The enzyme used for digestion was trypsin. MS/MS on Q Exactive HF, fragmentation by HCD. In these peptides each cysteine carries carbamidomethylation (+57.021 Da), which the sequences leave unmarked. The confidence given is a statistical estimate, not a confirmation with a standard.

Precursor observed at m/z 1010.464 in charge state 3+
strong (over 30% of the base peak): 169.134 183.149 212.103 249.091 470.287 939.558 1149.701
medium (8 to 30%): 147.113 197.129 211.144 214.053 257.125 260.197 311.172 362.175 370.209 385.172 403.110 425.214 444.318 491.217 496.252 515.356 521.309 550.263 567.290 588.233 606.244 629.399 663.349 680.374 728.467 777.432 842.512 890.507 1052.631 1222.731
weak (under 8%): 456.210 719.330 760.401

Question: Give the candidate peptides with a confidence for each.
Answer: TM(+15.99)LEDLGM(+15.99)DDEGDDDPVPLPNVNAAILK [99%]

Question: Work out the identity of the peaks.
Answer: 147.113 (y1); 169.134 (int(PV-CO)); 183.149 (int(PL-CO)); 197.129 (int(PV)); 211.144 (int(PL)); 212.103 (int(PN)); 249.091 (b2); 257.125 (int(NAA)); 260.197 (y2); 311.172 (int(PNV)); 362.175 (b3); 370.209 (int(NAAI)); 403.110 (int(GDDD)); 425.214 (int(PNVN)); 444.318 (y4); 470.287 (y9^2+); 491.217 (b4); 496.252 (int(PNVNA)); 515.356 (y5); 521.309 (int(PLPNV)); 567.290 (int(PNVNAA)); 588.233 (b5-H2O); 606.244 (b5); 629.399 (y6); 719.330 (b6); 728.467 (y7); 842.512 (y8); 939.558 (y9); 1149.701 (y11)

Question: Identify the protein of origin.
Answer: S-phase kinase-associated protein 1 (SKP1, A0ABI7Z9Y1), residues 29 to 56.

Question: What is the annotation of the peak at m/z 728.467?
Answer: At m/z 728.467 the ion is y7, which denotes the last 7 residues (VNAAILK), charge 1+.

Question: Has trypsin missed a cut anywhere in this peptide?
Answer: The peptide contains none.

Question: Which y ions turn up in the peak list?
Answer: y1, y2, y4, y5, y6, y7, y8, y9 and y11.